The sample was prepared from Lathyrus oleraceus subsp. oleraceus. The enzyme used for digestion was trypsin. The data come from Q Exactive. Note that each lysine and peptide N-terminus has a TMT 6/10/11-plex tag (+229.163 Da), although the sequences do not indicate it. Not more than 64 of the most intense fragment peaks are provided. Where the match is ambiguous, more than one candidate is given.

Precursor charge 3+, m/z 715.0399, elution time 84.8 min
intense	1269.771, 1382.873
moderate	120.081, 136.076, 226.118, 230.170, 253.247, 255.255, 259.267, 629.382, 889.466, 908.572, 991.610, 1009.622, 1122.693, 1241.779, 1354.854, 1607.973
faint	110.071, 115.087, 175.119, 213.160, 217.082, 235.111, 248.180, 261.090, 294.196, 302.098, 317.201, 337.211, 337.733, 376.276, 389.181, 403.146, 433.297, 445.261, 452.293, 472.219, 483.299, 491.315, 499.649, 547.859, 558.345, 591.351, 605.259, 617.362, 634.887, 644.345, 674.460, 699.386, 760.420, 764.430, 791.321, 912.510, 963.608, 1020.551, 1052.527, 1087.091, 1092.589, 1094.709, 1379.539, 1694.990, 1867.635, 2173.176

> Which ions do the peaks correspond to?
y1 = 175.12, y5 = 617.36, y6 = 764.43, y8 = 1020.55, b1 = 317.20, b2 = 445.26, b3 = 558.35, b4 = 629.38, b5 = 760.42, b6 = 889.47, b7 = 1052.53, immonium F = 120.08, immonium Y = 136.08, cleaved tag = 230.17

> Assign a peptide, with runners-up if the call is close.
SQLAMEYAQQFLETVR
Estimated probability: 0.99

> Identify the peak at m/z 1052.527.
m/z 1052.527 is due to b7, that is, the first 7 residues (SQLAMEY), charge 1+.